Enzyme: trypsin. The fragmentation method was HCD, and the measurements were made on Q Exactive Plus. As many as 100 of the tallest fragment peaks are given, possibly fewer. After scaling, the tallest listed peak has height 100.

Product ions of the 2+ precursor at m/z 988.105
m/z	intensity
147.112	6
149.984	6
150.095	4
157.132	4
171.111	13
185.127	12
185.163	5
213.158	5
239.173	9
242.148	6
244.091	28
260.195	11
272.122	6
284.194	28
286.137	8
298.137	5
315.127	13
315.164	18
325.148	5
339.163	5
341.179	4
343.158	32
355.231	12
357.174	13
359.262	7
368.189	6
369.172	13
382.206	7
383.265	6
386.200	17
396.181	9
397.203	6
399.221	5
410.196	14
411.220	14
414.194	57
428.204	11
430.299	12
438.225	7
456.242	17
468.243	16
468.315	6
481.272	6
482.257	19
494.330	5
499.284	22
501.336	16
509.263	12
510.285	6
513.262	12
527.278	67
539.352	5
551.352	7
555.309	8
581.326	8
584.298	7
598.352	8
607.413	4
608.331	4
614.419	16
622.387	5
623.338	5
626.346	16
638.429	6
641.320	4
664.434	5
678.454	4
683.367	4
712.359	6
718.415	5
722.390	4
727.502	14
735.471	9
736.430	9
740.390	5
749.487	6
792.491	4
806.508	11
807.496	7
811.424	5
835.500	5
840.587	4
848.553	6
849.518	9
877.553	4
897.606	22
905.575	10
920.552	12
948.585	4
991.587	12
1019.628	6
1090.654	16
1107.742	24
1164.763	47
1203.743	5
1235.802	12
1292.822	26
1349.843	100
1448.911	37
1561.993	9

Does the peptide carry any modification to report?
Nope.

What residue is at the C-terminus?
It is lysine (K).

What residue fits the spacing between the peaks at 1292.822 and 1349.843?
The gap is 57.021, which matches glycine (G), residue mass 57.021.

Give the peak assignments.
ion	m/z
y(1)	147.11
y(2)	260.20
y(3)	359.26
y(4)	430.30
y(5)	501.34
y(6)	614.42
y(7)	727.50
y(8)	840.59
y(9)	897.61
y(11)	1107.74
y(12)	1164.76
y(13)	1235.80
y(14)	1292.82
y(15)	1349.84
y(16)	1448.91
y(17)	1561.99
b(3)	244.09
b(4)	343.16
b(5)	414.19
b(6)	527.28
b(7)	626.35
b(8)	683.37
b(9)	740.39
b(10)	811.42
b(4)-H2O	325.15
b(5)-H2O	396.18
b(6)-H2O	509.26
b(7)-H2O	608.33
a(4)	315.16
a(5)	386.20
a(6)	499.28
a(7)	598.35
int AL-CO	157.13
int VA	171.11
int AL	185.13
int LV-CO	185.16
int LV	213.16
int AAV	242.15
int GDV	272.12
int VAL	284.19
int DVA	286.14
int LAAV	355.23
int VALV	383.27
int DVAL	399.22
int PIGLL	494.33
int PIGLLL	607.41

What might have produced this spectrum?
AGDVALVGGAGPIGLLLAAVLK, probability 99%

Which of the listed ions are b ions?
b3, b4, b5, b6, b7, b8, b9 and b10.

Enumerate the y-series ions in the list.
y1, y2, y3, y4, y5, y6, y7, y8, y9, y11, y12, y13, y14, y15, y16 and y17.

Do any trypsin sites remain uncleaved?
No missed cleavages.

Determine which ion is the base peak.
m/z 1349.843 is y(15): the last 15 residues (GGAGPIGLLLAAVLK), charge 1+.